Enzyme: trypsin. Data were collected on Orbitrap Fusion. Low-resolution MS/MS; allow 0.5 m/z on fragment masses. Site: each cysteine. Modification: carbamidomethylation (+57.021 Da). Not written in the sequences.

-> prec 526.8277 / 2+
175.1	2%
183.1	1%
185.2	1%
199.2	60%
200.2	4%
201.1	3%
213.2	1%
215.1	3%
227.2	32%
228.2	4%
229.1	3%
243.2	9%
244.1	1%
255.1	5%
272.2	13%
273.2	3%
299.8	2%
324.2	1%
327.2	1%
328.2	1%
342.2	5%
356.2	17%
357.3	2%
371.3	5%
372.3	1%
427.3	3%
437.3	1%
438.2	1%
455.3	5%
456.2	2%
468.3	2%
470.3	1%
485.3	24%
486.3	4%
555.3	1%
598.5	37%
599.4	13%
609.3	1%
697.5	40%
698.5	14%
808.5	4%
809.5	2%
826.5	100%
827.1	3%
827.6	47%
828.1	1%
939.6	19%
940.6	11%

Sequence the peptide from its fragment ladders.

Given a precursor m/z of 526.8277 and a charge of 2+, the neutral mass equals 1051.641 Da.

y series, reading in from the C-terminus, initial value water plus a proton (19.018):
y1 175.1: +156.1 = R
y2 272.2: +97.1 = P
y3 371.3: +99.1 = V
y4 485.3: +114.0 = N
y5 598.5: +113.2 = L/I
y6 697.5: +99.0 = V
y7 826.5: +129.0 = E
y8 939.6: +113.1 = L/I
Interval from the last y ion to the full peptide (MH+): 113.0 = L/I

From the N-terminus, the b series, with one proton (1.007) as its origin:
b2 227.2: +226.2 = a gap that may be E + P, or L/I + L/I (this step gives no order)
b3 356.2: +129.0 = E
b4 455.3: +99.1 = V

The peptide comes out as ILEVINVPR, calculated mass 1051.639 Da. Note that the steps do not separate L from I.

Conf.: 0.99
Annotation: 175.1 -> y1; 272.2 -> y2; 371.3 -> y3; 485.3 -> y4; 243.2 -> y4^2; 598.5 -> y5; 697.5 -> y6; 826.5 -> y7; 939.6 -> y8; 227.2 -> b2; 356.2 -> b3; 455.3 -> b4; 255.1 -> y2-NH3; 808.5 -> y7-H2O; 437.3 -> b4-H2O; 199.2 -> a2; 427.3 -> a4; 357.3 -> b3 isotope; 372.3 -> y3 isotope; 486.3 -> y4 isotope; 599.4 -> y5 isotope; 698.5 -> y6 isotope; 940.6 -> y8 isotope